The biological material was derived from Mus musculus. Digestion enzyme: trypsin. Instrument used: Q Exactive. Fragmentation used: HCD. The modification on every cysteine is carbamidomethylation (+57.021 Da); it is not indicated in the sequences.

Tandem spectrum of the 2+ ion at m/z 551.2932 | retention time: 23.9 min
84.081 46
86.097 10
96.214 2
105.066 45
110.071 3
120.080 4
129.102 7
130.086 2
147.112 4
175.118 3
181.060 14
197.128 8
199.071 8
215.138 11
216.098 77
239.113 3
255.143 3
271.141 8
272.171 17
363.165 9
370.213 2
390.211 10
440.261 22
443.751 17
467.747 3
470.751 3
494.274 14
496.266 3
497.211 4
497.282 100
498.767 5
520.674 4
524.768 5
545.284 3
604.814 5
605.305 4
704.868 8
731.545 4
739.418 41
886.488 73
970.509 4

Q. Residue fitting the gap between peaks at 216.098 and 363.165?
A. The observed gap, 147.067, agrees with the residue mass of phenylalanine (F), 147.068.

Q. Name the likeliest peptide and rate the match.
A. SQFK[GG]GPAPR
How sure: 0.99
Other candidates: -

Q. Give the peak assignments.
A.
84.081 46 none
86.097 10 none
96.214 2 none
105.066 45 none
110.071 3 none
120.080 4 imm F
129.102 7 none
130.086 2 none
147.112 4 none
175.118 3 y1
181.060 14 none
197.128 8 none
199.071 8 b2-NH3
215.138 11 none
216.098 77 b2
239.113 3 none
255.143 3 y2-NH3
271.141 8 none
272.171 17 y2
363.165 9 b3
370.213 2 y6 2+
390.211 10 internal FK[GG]
440.261 22 y4
443.751 17 y7 2+
467.747 3 none
470.751 3 none
494.274 14 none
496.266 3 none
497.211 4 none
497.282 100 y5
498.767 5 none
520.674 4 none
524.768 5 none
545.284 3 none
604.814 5 none
605.305 4 b4
704.868 8 none
731.545 4 none
739.418 41 y6
886.488 73 y7
970.509 4 none

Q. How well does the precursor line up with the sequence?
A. Theoretical m/z = 551.2936, thus error = -0.8 ppm.

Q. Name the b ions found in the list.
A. b2, b3 and b4.

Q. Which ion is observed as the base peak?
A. The ion y5 accounts for m/z 497.282: the last 5 residues (GPAPR), charge 1+.

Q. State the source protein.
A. Actin-related protein 2/3 complex subunit 3 (Arpc3, Q9JM76), residues 26 to 34.